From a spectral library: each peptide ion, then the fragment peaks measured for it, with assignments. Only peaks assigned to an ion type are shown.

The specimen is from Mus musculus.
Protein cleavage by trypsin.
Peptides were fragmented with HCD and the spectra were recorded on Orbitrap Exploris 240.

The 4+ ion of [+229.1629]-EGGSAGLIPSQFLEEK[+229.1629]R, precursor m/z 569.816
120.079 18 F immonium
157.095 50 int(PS-CO)
175.116 62 y1
185.089 27 int(PS)
216.095 36 int(SQ)
230.166 70 whole tag
266.688 45 y2 2+
295.136 51 int(PSQ-H2O)
313.146 44 int(PSQ)
331.209 28 y3 2+
359.207 28 b1
363.161 15 int(SQF)
452.270 26 y5 2+
454.917 21 y9 3+
460.212 32 int(PSQF)
473.249 31 b3
515.343 21 y2-NH3
525.803 54 y6 2+
532.285 29 a4
532.369 47 y2
542.269 69 b4-H2O
560.279 150 b4
581.319 36 y7-NH3 2+
589.831 77 y7 2+
603.321 53 a5
624.341 22 y8-H2O 2+
631.315 151 b5
633.346 293 y8 2+
644.383 28 y3-NH3
660.341 50 a6
661.408 26 y3
670.327 17 b6-H2O
672.867 54 y9-H2O 2+
681.871 930 y9 2+
688.334 999 b6
738.412 41 y10 2+
773.422 304 y4-NH3
790.449 29 y4
801.417 540 b7
886.505 48 y5-NH3
903.531 42 y5
914.500 39 b8
1033.572 28 y6-NH3
1050.598 47 y6
1161.628 14 y7-NH3
1208.620 87 b11-H2O
1248.661 17 y8-NH3
1265.685 42 y8
Confidence in the match: high

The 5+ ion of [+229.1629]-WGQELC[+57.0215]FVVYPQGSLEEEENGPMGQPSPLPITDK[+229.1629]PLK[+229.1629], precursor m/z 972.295
120.079 619 F immonium
133.041 145 C(cam) immonium
136.074 408 Y immonium
157.095 80 int(PS-CO)
183.146 169 int(PL-CO)
185.089 128 int(PS)
211.141 100 int(PL)
226.115 143 int(PQ)
230.166 377 whole tag
283.136 66 int(PQG)
376.270 261 y1
395.222 110 int(PSPL)
414.174 95 int(PMGQ)
472.331 417 y4 2+
489.351 130 y2
580.367 94 y6 2+
586.404 314 y3
601.320 93 b3
612.289 74 int(PQGSLE)
685.433 955 y8 2+
730.360 401 b4
784.464 102 int(PITDK[+229.1629])
790.500 586 y10 2+
834.013 264 y11 2+
843.442 529 b5
882.540 999 y12 2+
943.656 275 y4
975.080 119 y14 2+
1003.468 534 b6
1122.546 96 a7
1150.536 613 b7
1159.729 104 y6
1221.611 74 a8
1249.603 512 b8
1348.671 440 b9
1369.859 437 y8
1511.735 110 b10
1512.737 139 b10 M+1
1579.996 98 y10
1764.078 87 y12
Confidence in the match: high

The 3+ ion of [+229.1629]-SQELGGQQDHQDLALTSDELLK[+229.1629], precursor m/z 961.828
110.070 530 H immonium
230.167 332 whole tag
244.089 32 int(QD)
253.089 61 int(DH)
266.121 42 int(HQ)
317.197 81 b1
376.270 419 y1
381.146 129 int(QDH)
445.254 87 b2
489.352 271 y2
496.171 65 int(DHQD)
546.300 100 a3
574.294 341 b3
602.435 184 y3
646.796 34 b10-NH3 2+
655.310 233 b10 2+
659.384 46 a4
687.376 274 b4
710.334 56 b11-H2O 2+
710.831 62 b11-NH3 2+
713.464 51 y4-H2O
719.337 199 b11 2+
731.474 242 y4
744.398 169 b5
767.843 112 b12-H2O 2+
768.340 245 b12-NH3 2+
776.850 999 b12 2+
801.418 154 b6
824.881 59 b13-NH3 2+
833.391 221 b13 2+
846.500 109 y5
860.402 61 b14-NH3 2+
868.909 162 b14 2+
901.477 82 a7
929.474 226 b7
933.531 250 y6
1016.571 36 y7-H2O
1034.576 340 y7
1057.530 153 b8
1068.492 33 b18-NH3 2+
1129.645 32 y8-H2O
1147.659 202 y8
1154.541 36 b9-H2O
1155.532 70 b9-NH3
1172.555 563 b9
1218.694 224 y9
1309.616 42 b10
1331.778 66 y10
1446.796 81 y11
Confidence in the match: high

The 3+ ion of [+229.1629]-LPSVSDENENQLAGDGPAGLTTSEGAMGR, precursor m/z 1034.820
175.116 291 y1
203.063 116 int(SD)
226.115 166 int(GPA)
230.166 999 whole tag
232.136 156 y2
243.105 134 int(NQ)
315.254 144 a1
343.249 478 b1
491.232 505 y5
527.330 220 b3
598.405 362 a4
608.387 155 b4-H2O
620.272 123 y6
626.398 629 b4
707.300 212 y7
713.427 434 b5
808.349 323 y8
828.453 565 b6
909.394 416 y9
929.502 186 a7
957.493 467 b7
1022.477 135 y10
1071.532 190 b8
1079.498 459 y11
1200.573 238 b9
1247.587 401 y13
1304.605 447 y14
1305.610 649 y14 M+1
1314.623 154 b10
1476.657 140 y16
1477.651 185 y16 M+1
Confidence in the match: high

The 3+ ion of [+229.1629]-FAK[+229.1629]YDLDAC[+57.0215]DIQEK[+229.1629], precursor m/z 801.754
136.074 54 Y immonium
230.167 999 whole tag
276.060 59 int(C[+57.0215]D)
349.238 76 a1
376.270 425 y1
377.233 145 b1
403.264 106 b3 2+
448.269 91 b2
484.795 49 b4 2+
487.300 44 y2-H2O
505.310 275 y2
542.307 790 b5 2+
598.848 69 b6 2+
615.358 49 y3-H2O
616.340 114 y3-NH3
633.367 375 y3
656.361 662 b7 2+
691.879 60 b8 2+
692.380 72 b8 2+ M+1
746.448 309 y4
771.892 63 b9 2+
805.518 57 b3
829.405 531 b10 2+
861.474 146 y5
1014.014 42 y13 2+
1021.501 100 y6
1083.615 109 b5
1092.537 210 y7
1207.562 68 y8
1311.708 99 b7
1320.645 103 y9
1382.747 39 b8
1657.811 60 b10
1658.801 72 b10 M+1
Confidence in the match: high